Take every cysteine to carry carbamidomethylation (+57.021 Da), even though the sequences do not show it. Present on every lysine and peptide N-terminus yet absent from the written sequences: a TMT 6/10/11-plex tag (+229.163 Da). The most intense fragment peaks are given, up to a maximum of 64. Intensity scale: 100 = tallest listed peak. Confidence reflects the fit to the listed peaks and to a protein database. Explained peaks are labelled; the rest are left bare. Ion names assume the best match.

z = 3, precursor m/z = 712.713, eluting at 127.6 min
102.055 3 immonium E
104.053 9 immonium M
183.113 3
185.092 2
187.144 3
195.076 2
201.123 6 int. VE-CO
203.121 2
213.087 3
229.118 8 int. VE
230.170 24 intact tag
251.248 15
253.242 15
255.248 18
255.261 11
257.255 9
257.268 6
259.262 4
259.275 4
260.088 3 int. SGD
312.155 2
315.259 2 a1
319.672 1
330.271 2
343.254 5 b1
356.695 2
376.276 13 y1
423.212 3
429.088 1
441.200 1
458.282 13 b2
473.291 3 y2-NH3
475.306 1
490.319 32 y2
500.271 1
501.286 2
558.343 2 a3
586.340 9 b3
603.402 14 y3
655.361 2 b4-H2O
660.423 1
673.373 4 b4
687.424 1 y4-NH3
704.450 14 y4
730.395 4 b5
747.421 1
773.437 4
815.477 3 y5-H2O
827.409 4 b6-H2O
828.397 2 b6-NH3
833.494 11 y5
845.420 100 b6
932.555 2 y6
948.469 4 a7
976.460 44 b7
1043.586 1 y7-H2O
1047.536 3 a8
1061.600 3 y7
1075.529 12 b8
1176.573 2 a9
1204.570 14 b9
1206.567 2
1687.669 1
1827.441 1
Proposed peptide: IDQSGDMVEVETLNK (99%)
Modifications: only the fixed ones; Intensity explained: 75%; Precursor neutral mass: 2135.117 Da; Residues whose order the peaks leave open: none

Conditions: Organism of origin: Cyprinodon variegatus. Sample details: run type: fraction series; material: liver; sex: male; TMT mix: 5 ethinyl estradiol 100 ng/L pools and 5 solvent control (DMSO) pools; time: 7 days exposure. Protein cleavage by trypsin. Measurements were performed with LTQ Orbitrap Elite as the instrument.